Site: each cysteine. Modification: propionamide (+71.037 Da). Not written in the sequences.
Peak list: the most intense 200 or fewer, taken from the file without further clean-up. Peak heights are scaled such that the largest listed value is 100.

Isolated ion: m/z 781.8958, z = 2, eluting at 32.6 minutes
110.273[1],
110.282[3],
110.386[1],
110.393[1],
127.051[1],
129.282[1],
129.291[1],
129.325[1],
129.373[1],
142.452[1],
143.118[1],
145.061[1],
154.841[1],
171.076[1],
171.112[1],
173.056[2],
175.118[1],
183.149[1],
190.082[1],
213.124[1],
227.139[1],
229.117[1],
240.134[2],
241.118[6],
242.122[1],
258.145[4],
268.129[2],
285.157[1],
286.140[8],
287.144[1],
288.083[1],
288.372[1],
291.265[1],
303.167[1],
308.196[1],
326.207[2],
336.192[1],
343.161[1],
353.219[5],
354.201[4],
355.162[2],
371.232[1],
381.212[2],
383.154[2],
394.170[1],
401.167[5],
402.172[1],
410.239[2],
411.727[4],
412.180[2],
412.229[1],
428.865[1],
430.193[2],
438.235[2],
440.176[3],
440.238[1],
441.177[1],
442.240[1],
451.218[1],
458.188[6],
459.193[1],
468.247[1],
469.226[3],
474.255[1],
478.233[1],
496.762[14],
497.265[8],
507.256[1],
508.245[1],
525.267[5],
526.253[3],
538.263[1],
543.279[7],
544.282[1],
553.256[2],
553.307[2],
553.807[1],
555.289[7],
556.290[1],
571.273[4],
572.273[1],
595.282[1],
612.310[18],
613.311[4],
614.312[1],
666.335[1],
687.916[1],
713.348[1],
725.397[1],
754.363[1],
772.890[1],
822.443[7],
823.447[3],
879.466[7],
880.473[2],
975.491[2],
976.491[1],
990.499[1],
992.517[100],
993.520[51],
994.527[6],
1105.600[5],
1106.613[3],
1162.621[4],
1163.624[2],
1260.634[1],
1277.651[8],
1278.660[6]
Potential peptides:
1. SYARSSNLIMHQR 70%
Assignments: 175.12 = y1 | 440.24 = y3 | 571.27 = y4 | 543.28 = y9(2+) | 992.52 = b9 | 496.76 = b9(2+) | 1260.63 = b11 | 975.49 = b9-NH3 | 772.89 = precursor-H2O(2+) | 497.27 = b9(2+) 13C | 572.27 = y4 13C | 976.49 = b9-NH3 13C | 993.52 = b9 13C | 994.53 = b9 13C2

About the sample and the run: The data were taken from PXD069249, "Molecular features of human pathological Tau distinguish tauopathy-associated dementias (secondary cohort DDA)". In terms of species, the sample is from Homo sapiens. Conditions of this sample: material: brain tissue, Brodmann area 39; extract: sarkosyl-insoluble fraction; clinical group: progressive supranuclear palsy. The digesting enzyme was trypsin. Instrument: Q Exactive HF (fragmentation by HCD).